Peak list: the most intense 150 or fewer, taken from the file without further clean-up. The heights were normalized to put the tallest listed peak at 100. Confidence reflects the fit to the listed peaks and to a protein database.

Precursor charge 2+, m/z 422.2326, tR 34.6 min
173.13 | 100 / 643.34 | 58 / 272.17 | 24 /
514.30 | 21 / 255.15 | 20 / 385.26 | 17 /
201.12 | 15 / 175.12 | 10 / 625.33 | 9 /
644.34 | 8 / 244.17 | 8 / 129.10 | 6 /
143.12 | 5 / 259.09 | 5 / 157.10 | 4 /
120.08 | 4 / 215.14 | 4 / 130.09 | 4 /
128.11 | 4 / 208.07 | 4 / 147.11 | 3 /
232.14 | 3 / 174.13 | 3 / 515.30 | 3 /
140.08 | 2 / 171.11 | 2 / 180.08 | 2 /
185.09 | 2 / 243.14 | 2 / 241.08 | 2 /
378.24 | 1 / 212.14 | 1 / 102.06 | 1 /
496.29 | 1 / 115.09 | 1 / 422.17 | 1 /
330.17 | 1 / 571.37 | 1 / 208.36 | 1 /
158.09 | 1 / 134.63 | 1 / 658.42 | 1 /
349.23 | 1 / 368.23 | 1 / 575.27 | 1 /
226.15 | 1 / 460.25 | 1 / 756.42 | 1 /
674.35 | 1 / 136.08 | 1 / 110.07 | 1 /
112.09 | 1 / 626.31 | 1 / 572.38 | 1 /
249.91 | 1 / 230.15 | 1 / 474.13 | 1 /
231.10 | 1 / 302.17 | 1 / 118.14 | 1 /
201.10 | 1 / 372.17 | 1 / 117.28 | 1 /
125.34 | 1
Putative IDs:
- SLEEIPR 0.99
Formula: C36H62N10O13
Monoisotopic mass: 842.4498 Da
Error: +1.0 ppm
Matched intensity: 80%
Cleavages seen: 6 of 6
Protein match: Sterol 26-hydroxylase, mitochondrial (CYP27A1, Q02318)
Position in protein: 56-62
Measured neutral mass: 842.451 Da
Peak assignments: 173.13 is a2, 643.34 is y5, 272.17 is y2, 514.30 is y4, 255.15 is y2-NH3, 385.26 is y3, 201.12 is b2, 175.12 is y1, 625.33 is y5-H2O, 644.34 is y5 isotope, 259.09 is int(EE), 215.14 is int(LE-CO), 174.13 is a2 isotope, 515.30 is y4 isotope, 243.14 is int(LE), 241.08 is int(EE-H2O), 102.06 is Imm-E, 496.29 is y4-H2O, 330.17 is b3, 158.09 is y1-NH3, 368.23 is y3-NH3, 756.42 is y6, 112.09 is Imm-R-NH3, 626.31 is y5-NH3, 231.10 is int(EE-CO), 302.17 is a3

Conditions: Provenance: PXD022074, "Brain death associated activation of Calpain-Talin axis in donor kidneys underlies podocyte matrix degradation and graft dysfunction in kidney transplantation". The analysed material came from Homo sapiens. The study asks whether proteolytic degradation of podocyte cytoskeletal proteins in kidneys donated after brain death relates to post-transplant graft dysfunction. Pooled donor kidney biopsies from suboptimal and good outcome groups were separated by SDS-PAGE, and gel lanes were cut into slices for protein topography and migration analysis (PROTOMAP). Each pool was run in two aliquot lanes. Conditions of this sample: run type: fraction series; material: kidney cortex biopsy, pooled; fraction: gel slice 13. Proteins were cut into peptides with trypsin. Acquired on Q Exactive HF.